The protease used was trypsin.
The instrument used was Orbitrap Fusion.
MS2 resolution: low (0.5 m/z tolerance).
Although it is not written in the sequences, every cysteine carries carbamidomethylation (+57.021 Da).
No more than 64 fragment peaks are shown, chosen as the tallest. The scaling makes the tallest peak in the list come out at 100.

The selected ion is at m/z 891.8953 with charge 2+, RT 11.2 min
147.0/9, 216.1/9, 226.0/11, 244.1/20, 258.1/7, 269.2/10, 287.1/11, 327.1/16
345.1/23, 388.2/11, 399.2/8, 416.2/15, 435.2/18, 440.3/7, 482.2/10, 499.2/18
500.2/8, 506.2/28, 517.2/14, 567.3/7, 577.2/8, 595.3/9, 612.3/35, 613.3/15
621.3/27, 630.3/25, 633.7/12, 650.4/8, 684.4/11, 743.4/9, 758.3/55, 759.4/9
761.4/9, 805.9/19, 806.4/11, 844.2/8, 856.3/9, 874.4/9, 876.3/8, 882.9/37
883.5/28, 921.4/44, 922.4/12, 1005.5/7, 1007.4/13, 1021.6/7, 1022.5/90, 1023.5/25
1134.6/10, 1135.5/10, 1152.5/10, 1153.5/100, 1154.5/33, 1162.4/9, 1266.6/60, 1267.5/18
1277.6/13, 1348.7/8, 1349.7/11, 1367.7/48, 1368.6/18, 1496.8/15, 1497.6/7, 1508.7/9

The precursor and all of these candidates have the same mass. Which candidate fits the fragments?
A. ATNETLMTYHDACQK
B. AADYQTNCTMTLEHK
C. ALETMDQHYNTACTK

(A)
The number of matched b and y ions is 25 for A, 6 for B and 4 for C.

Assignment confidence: 0.99
Ion assignments: 147.0 is y1, 258.1 is y2-NH3, 269.2 is b3-H2O, 287.1 is b3, 388.2 is a4, 399.2 is b4-NH3, 416.2 is b4, 435.2 is y3, 499.2 is b5-H2O, 506.2 is y4, 517.2 is b5, 577.2 is y9^2+, 612.3 is b6-H2O, 621.3 is y5, 630.3 is b6, 633.7 is y10^2+, 684.4 is y11^2+, 743.4 is b7-H2O, 758.3 is y6, 759.4 is y6 M+1, 761.4 is b7, 805.9 is y13^2+, 856.3 is y14^2+, 882.9 is precursor-H2O^2+, 921.4 is y7, 922.4 is y7 M+1, 1005.5 is y8-NH3, 1007.4 is b9-H2O, 1022.5 is y8, 1023.5 is y8 M+1, 1134.6 is a10, 1153.5 is y9, 1154.5 is y9 M+1, 1266.6 is y10, 1267.5 is y10 M+1, 1277.6 is b11, 1348.7 is b12, 1367.7 is y11, 1368.6 is y11 M+1, 1496.8 is y12, 1497.6 is y12 M+1, 1508.7 is b13